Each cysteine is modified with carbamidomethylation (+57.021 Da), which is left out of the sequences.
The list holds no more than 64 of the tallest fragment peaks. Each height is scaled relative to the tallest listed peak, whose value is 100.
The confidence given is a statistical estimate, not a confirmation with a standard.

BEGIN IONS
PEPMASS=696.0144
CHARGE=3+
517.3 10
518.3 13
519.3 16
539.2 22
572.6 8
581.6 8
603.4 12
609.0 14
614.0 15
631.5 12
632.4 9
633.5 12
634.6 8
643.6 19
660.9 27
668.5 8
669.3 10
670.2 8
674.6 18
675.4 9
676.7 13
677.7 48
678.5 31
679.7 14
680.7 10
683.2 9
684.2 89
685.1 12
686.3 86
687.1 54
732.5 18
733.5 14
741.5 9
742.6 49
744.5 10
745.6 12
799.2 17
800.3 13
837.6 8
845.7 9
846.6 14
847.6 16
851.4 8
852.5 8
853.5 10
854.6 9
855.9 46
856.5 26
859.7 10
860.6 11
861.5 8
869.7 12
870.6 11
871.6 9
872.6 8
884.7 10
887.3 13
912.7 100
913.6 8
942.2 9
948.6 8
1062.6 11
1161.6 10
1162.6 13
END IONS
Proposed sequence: VYINLEKPEISTCGYSGR
ID confidence: 99%
Could also be: none
PTMs: only the fixed ones
Formula: C91H144N24O30S
Monoisotopic mass: 2085.0201 Da
Source protein: NADH dehydrogenase [ubiquinone] iron-sulfur protein 6, mitochondrial (CGI_10019857, K1PZ70)
Protein's organism: Magallana gigas
Observed mass: 2085.021 Da
Marked peaks: 539.2 y5; 603.4 b5; 614.0 y11^2+; 677.7 y12^2+; 732.5 b6; 742.6 y13^2+; 799.2 y14^2+; 855.9 y15^2+; 860.6 b7; 861.5 b7 M+1; 884.7 b15^2+; 887.3 y8; 912.7 y16^2+

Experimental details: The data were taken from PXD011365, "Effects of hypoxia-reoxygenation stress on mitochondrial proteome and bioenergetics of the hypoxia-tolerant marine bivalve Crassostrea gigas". The sample comes from Magallana gigas. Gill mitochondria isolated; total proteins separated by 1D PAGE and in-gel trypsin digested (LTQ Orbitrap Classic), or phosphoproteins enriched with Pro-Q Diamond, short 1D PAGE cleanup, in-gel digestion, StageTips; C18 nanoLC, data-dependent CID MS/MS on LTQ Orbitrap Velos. Sample details: material: gill mitochondria; extract: phosphoprotein-enriched mitochondrial proteins. The peptides result from digestion with trypsin. Fragment masses are of low resolution, good to about 0.5 m/z.